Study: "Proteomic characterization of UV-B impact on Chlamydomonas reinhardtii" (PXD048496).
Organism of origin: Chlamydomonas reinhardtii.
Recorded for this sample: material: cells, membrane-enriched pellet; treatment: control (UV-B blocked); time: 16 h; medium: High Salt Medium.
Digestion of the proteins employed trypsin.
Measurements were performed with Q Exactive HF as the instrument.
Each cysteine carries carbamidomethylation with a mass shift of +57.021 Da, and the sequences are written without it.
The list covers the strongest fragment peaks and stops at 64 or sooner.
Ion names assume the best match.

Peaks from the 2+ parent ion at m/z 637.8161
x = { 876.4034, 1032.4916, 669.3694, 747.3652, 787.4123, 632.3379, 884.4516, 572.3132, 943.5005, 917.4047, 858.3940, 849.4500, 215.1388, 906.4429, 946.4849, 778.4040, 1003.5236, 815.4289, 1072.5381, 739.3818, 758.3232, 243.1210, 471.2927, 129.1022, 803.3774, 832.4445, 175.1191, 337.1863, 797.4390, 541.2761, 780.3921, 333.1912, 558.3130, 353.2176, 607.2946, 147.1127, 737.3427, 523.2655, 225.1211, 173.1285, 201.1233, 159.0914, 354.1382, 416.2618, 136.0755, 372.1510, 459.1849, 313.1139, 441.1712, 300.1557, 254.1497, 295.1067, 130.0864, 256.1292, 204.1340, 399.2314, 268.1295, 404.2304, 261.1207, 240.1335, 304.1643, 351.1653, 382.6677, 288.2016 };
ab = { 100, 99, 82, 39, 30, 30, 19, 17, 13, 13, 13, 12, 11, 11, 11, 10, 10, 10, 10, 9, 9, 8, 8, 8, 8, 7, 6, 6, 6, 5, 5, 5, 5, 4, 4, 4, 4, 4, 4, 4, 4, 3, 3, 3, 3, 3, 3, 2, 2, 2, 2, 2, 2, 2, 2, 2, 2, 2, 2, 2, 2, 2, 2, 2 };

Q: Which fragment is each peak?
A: 175.1191 y1+, 288.2016 y2+, 416.2618 y3+, 632.3379 y5+, 747.3652 y6+, 876.4034 y7+, 1032.4916 y9+, 300.1557 b3+, 858.3940 y7-H2O+, 225.1211 b2-H2O+, 215.1388 a2+

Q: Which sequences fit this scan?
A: ELGVEDSEQLR
Probability: 0.99

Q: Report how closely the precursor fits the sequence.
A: The theoretical m/z is 637.8148, which gives an error of +2.1 ppm.

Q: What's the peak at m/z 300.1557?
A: Assignment for m/z 300.1557: b3+, i.e. the first 3 residues (ELG), charge 1+.